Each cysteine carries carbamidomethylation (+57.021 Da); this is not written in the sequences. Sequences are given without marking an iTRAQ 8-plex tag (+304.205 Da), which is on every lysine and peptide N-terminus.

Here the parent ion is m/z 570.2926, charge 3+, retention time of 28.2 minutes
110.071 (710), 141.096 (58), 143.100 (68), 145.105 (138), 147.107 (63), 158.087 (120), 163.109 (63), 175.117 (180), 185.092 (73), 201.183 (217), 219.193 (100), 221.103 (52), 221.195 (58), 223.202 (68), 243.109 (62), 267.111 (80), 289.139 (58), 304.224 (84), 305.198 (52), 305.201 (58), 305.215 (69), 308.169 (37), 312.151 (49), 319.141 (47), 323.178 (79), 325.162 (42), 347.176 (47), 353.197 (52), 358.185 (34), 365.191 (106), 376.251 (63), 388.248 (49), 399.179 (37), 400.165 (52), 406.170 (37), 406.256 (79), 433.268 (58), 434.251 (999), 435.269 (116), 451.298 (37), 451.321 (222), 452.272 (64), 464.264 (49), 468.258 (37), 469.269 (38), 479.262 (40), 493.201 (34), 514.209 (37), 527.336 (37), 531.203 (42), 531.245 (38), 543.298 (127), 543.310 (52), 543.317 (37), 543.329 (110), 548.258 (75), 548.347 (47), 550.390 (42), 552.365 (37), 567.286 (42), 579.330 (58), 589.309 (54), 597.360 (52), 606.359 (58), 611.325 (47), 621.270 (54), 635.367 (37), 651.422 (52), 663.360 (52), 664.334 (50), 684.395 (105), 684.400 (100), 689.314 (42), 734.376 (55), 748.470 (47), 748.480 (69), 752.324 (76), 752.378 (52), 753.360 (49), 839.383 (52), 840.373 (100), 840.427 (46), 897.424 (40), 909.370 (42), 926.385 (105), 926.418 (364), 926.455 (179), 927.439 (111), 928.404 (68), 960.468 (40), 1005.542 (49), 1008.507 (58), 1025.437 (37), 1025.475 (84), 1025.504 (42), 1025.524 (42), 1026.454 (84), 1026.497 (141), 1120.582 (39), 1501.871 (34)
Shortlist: {"EHLVSSGFNQMR": "99%"}
Molecular formula: C66[13C]7H117N22[15N]O22S; Explained intensity: 33%; Bond coverage: 7 of 11; From protein: Coronin (LOC101093982, A0ABI7WHQ9); Protein positions: 225-236; Protein's organism: Felis catus; Precursor neutral mass: 1707.856 Da
Peak labels: 175.12 = y1, 548.26 = y4, 839.38 = y7, 926.42 = y8, 1025.48 = y9, 434.25 = b1, 684.40 = b3, 479.26 = b6 2+, 909.37 = y8-NH3, 406.26 = a1, 543.32 = a2, 406.17 = internal-SGFN, 110.07 = imm. H

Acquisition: The sample originates from Felis catus. Sample details: time: 7 days post-infection. Digestion of the proteins employed trypsin. Source instrument: TripleTOF 5600.